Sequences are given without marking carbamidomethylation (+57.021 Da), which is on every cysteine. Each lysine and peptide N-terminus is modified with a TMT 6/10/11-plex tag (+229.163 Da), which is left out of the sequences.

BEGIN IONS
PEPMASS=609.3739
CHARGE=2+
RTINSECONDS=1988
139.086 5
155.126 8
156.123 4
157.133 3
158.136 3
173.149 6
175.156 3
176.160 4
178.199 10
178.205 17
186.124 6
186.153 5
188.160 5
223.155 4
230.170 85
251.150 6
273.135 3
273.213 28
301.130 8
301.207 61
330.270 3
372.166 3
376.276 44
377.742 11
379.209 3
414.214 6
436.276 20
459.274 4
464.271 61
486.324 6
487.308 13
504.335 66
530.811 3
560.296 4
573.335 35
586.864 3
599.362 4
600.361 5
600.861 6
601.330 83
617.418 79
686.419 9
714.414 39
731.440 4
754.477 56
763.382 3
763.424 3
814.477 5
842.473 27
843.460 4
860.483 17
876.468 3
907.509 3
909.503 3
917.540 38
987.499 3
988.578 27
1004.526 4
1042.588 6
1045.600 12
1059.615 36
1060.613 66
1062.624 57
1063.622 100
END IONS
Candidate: AYHAGLK, probability 0.60 or something else, probability 0.40
Measured neutral mass: 1216.733 Da
What each peak is: 230.170: tag ion | 273.135: int(YH-CO) | 273.213: a1 | 301.130: int(YH) | 301.207: b1 | 372.166: int(YHA) | 376.276: y1 | 377.742: y5++ | 379.209: int(HAGL) | 436.276: a2 | 459.274: y6++ | 464.271: b2 | 573.335: a3 | 600.861: p-NH3++ | 601.330: b3 | 617.418: y4 | 754.477: y5 | 814.477: a6 | 842.473: b6 | 917.540: y6

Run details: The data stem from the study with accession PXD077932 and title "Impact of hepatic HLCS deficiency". Sample source (organism): Mus musculus. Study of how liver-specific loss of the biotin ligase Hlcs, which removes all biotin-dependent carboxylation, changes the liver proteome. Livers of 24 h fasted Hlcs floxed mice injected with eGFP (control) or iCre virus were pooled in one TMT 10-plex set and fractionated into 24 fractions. Conditions of this sample: run type: fraction series; material: liver; genotype: Hlcs floxed; time: 24 h fasted; tmt mix: eGFP-injected control and iCre-injected Hlcs liver knockout; fraction: 8. Protein cleavage by trypsin. Spectra from Orbitrap Fusion Lumos, fragmentation method HCD.